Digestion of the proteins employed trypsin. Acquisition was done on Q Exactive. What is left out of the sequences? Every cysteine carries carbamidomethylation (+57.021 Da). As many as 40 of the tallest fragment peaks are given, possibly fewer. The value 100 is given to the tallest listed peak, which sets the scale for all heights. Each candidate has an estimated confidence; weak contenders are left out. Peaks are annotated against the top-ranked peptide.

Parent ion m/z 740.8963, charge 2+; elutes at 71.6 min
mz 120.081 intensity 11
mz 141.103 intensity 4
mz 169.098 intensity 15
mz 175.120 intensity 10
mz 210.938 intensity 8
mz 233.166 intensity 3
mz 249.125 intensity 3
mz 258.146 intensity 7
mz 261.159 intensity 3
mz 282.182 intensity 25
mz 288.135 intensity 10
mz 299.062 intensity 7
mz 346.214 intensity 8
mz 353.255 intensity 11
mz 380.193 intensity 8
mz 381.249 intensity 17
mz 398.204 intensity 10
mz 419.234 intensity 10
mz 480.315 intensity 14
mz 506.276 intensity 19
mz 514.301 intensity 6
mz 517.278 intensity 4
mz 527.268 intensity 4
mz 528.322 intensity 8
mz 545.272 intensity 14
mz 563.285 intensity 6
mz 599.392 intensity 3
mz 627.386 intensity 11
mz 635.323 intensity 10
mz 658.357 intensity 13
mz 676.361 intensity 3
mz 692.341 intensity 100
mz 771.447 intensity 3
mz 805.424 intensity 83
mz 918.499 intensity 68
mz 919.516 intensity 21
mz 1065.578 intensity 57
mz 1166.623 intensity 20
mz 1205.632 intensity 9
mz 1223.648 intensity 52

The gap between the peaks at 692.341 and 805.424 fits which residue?
With a residue mass of 113.084, leucine or isoleucine (L/I) matches the gap of 113.083.

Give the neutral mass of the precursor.
That works out to 1479.778 Da: (m/z − 1.00728) × 2.

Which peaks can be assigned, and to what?
- y1, 175.120
- y4, 506.276
- y5, 635.323
- y6, 692.341
- y7, 805.424
- y8, 918.499
- y9, 1065.578
- y10, 1166.623
- y11, 1223.648
- b3, 258.146
- b6, 563.285
- b7, 676.361
- y11-18, 1205.632
- b5-18, 398.204
- b6-18, 545.272
- b7-18, 658.357
- b8-18, 771.447
- FL-28 internal, 233.166
- TF internal, 249.125
- FL internal, 261.159
- Imm-F, 120.081

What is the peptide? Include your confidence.
SGIGTFLIGESLMR
Assignment confidence: 0.99
Runners-up: none in contention